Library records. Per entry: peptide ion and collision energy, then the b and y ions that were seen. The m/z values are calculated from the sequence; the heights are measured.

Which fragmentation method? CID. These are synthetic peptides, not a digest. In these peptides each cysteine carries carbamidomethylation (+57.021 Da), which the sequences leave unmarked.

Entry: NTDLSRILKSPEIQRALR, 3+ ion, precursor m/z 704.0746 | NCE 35
[216.098, 33] = b_2
[331.125, 67] = b_3
[359.240, 133] = y_3
[378.746, 700] = y_6++
[491.793, 233] = y_8++
[515.341, 33] = y_4
[521.306, 33] = b_9++
[535.309, 233] = y_9++
[564.822, 100] = b_10++
[599.357, 233] = y_10++
[613.349, 67] = b_11++
[643.400, 67] = y_5
[655.899, 300] = y_11++
[677.870, 200] = b_12++
[687.342, 233] = b_6
[712.441, 367] = y_12++
[734.412, 33] = b_13++
[756.484, 67] = y_6
[790.491, 100] = y_13++
[798.441, 33] = b_14++
[800.426, 167] = b_7
[834.007, 67] = y_14++
[876.492, 167] = b_15++
[885.526, 100] = y_7
[890.549, 67] = y_15++
[912.010, 133] = b_16++
[913.510, 400] = b_8
[948.063, 100] = y_16++
[968.552, 1000] = b_17++
[982.579, 133] = y_8
[998.587, 67] = y_17++
[1041.605, 233] = b_9
[1069.611, 33] = y_9
[1128.637, 67] = b_10
[1354.733, 133] = b_12

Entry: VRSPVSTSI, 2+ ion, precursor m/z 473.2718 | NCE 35
[219.134, 667] = y_2
[220.634, 51] = b_4++
[256.177, 154] = b_2
[320.182, 179] = y_3
[343.209, 103] = b_3
[364.208, 51] = b_7++
[407.214, 949] = y_4
[423.738, 26] = y_8++
[539.330, 820] = b_5
[603.335, 77] = y_6
[626.362, 333] = b_6
[690.367, 205] = y_7
[727.410, 1000] = b_7
[814.442, 513] = b_8

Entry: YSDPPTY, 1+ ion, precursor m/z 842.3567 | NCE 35
[283.129, 20] = y_2
[380.182, 140] = y_3
[463.182, 30] = b_4
[477.234, 1000] = y_4
[560.235, 20] = b_5
[592.261, 280] = y_5
[661.283, 230] = b_6
[679.293, 20] = y_6

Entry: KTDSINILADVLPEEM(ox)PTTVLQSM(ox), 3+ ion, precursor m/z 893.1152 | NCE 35
[253.085, 40] = y_2
[345.177, 20] = b_3
[381.144, 70] = y_3
[443.256, 20] = b_8++
[478.774, 30] = b_9++
[494.228, 210] = y_4
[536.288, 70] = b_10++
[545.293, 40] = b_5
[585.822, 210] = b_11++
[593.296, 80] = y_5
[642.364, 270] = b_12++
[659.336, 50] = b_6
[690.890, 30] = b_13++
[694.344, 80] = y_6
[755.412, 70] = b_14++
[772.420, 270] = b_7
[795.392, 50] = y_7
[819.933, 130] = b_15++
[885.504, 40] = b_8
[941.977, 30] = b_17++
[956.541, 160] = b_9
[992.501, 50] = b_18++
[1039.480, 120] = y_9
[1043.025, 60] = b_19++
[1071.568, 160] = b_10
[1092.559, 260] = b_20++
[1149.101, 250] = b_21++
[1168.522, 40] = y_10
[1170.636, 280] = b_11
[1213.130, 1000] = b_22++
[1256.646, 400] = b_23++
[1283.721, 410] = b_12
[1297.565, 20] = y_11
[1394.618, 580] = y_12
[1507.702, 100] = y_13
[1509.816, 50] = b_14

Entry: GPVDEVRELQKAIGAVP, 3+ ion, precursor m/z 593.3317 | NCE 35
[782.428, 110] = b_15++
[783.472, 40] = y_8
[831.962, 1000] = b_16++
[1123.574, 10] = b_10

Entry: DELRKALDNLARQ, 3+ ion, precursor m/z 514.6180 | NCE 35
[244.153, 15] = y_4++
[245.077, 182] = b_2
[303.178, 91] = y_2
[357.201, 197] = b_6++
[358.161, 30] = b_3
[374.215, 954] = y_3
[413.743, 273] = b_7++
[415.230, 30] = y_7++
[471.256, 818] = b_8++
[487.299, 485] = y_4
[528.278, 91] = b_9++
[584.820, 288] = b_10++
[592.847, 121] = y_10++
[601.342, 1000] = y_5
[620.338, 30] = b_11++
[642.357, 182] = b_5
[649.389, 242] = y_11++
[698.389, 348] = b_12++
[713.394, 91] = b_6
[716.369, 470] = y_6
[826.478, 76] = b_7
[829.453, 121] = y_7
[900.490, 30] = y_8
[941.505, 61] = b_8

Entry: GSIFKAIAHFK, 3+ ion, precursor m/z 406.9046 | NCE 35
[145.061, 80] = b_2
[147.113, 10] = y_1
[216.124, 50] = y_3++
[251.642, 80] = y_4++
[258.145, 30] = b_3
[294.181, 90] = y_2
[302.676, 10] = b_6++
[308.184, 60] = y_5++
[343.703, 90] = y_6++
[359.218, 580] = b_7++
[431.240, 110] = y_3
[463.266, 60] = b_9++
[481.285, 880] = y_8++
[502.277, 340] = y_4
[533.308, 20] = b_5
[536.801, 60] = b_10++
[537.827, 1000] = y_9++
[581.343, 30] = y_10++
[604.345, 100] = b_6
[615.361, 70] = y_5
[686.398, 150] = y_6
[717.429, 30] = b_7
[788.466, 20] = b_8
[814.493, 20] = y_7